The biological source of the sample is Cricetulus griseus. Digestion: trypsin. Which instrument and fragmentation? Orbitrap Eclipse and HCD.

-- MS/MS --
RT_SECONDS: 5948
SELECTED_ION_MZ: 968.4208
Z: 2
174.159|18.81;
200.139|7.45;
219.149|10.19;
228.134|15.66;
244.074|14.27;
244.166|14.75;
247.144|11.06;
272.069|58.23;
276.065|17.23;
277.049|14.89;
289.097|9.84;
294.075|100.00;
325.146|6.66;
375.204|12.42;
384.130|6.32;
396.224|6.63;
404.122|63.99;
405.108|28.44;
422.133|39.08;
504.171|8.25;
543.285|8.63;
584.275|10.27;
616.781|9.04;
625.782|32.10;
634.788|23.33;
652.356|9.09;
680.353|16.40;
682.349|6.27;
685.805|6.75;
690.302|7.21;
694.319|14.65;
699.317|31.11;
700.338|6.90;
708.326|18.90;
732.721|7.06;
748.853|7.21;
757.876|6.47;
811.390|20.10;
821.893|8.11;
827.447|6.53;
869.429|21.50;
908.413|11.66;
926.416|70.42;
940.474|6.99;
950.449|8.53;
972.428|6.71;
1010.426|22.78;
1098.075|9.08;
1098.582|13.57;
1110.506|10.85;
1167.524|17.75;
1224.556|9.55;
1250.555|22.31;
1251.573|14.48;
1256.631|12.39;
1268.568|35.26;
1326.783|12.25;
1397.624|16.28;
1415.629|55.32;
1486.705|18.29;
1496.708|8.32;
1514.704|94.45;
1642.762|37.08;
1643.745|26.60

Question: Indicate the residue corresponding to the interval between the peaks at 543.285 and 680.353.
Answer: The distance between the peaks is 137.068, which fits the residue mass of histidine (H), 137.059.

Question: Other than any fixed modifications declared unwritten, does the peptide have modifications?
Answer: Yep: carbamidomethylation on C16.

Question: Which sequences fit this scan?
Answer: GPQLFHMDPSGTFVQC[Carbamidomethyl]D
ID confidence: 99%

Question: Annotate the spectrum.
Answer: 294.08 (y2), 422.13 (y3), 1010.43 (y9), 396.22 (b4), 543.29 (b5), 680.35 (b6), 811.39 (b7), 926.42 (b8), 1110.51 (b10), 1167.52 (b11), 1268.57 (b12), 634.79 (b12(2+)), 1415.63 (b13), 708.33 (b13(2+)), 1514.70 (b14), 1642.76 (b15), 821.89 (b15(2+)), 276.07 (y2-H2O), 404.12 (y3-H2O), 405.11 (y3-NH3), 504.17 (y4-NH3), 908.41 (b8-H2O), 1250.56 (b12-H2O), 625.78 (b12-H2O(2+)), 1397.62 (b13-H2O), 699.32 (b13-H2O(2+)), 1496.71 (b14-H2O), 748.85 (b14-H2O(2+)), 652.36 (a6), 1486.71 (a14), 200.14 (internal VQ-CO), 219.15 (internal FV-CO), 228.13 (internal VQ), 247.14 (internal FV), 289.10 (internal QC[Carbamidomethyl]), 375.20 (internal FVQ), 384.13 (internal HMD)

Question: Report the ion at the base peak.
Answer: The ion y2 accounts for m/z 294.075: the last 2 residues (CD), charge 1+.

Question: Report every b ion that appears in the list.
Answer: b4, b5, b6, b7, b8, b10, b11, b12, b13, b14 and b15.

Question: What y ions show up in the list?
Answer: y2, y3 and y9.

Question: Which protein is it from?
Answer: Myosin-binding protein H-like (I79_019395, G3I7A8), residues 141 to 157; it is shared, with other genes numbering 1.